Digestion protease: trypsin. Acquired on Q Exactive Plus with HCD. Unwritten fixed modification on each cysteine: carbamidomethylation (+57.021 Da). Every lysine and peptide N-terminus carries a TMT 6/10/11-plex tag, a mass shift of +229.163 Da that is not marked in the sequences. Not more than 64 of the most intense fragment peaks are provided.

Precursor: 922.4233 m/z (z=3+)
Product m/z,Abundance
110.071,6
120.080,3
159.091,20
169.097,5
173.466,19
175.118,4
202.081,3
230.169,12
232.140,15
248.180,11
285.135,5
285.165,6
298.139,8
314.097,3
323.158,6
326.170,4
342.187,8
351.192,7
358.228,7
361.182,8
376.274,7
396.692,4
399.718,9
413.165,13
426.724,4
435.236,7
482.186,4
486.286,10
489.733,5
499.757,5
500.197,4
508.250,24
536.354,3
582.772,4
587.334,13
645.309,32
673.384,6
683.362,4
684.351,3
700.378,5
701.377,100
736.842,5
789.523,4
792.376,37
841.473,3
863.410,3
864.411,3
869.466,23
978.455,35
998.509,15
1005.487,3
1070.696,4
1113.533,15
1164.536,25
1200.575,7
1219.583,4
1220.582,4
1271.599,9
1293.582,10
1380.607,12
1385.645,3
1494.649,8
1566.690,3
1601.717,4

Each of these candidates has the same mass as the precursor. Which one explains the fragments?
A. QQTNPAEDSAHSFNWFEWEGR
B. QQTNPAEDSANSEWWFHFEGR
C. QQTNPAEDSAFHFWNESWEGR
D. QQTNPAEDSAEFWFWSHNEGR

Candidate B. Ion types: b and y; matched: 13 for A, 26 for B, 13 for C and 13 for D.

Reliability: 99%
Explained peaks: 175.118 (y1), 232.140 (y2), 361.182 (y3), 508.250 (y4), 645.309 (y5), 323.158 (y5^2), 792.376 (y6), 396.692 (y6^2), 978.455 (y7), 489.733 (y7^2), 1164.536 (y8), 582.772 (y8^2), 1293.582 (y9), 1380.607 (y10), 1494.649 (y11), 358.228 (b1), 486.286 (b2), 587.334 (b3), 701.377 (b4), 869.466 (b6), 998.509 (b7), 1113.533 (b8), 1200.575 (b9), 1271.599 (b10), 1385.645 (b11), 1601.717 (b13), 683.362 (b4-H2O), 684.351 (b4-NH3), 673.384 (a4), 841.473 (a6), 169.097 (internal PA), 202.081 (internal NS), 285.135 (internal FH), 298.139 (internal PAE), 413.165 (internal PAED), 500.197 (internal PAEDS), 110.071 (immonium H), 120.080 (immonium F), 159.091 (immonium W), 230.169 (tag ion)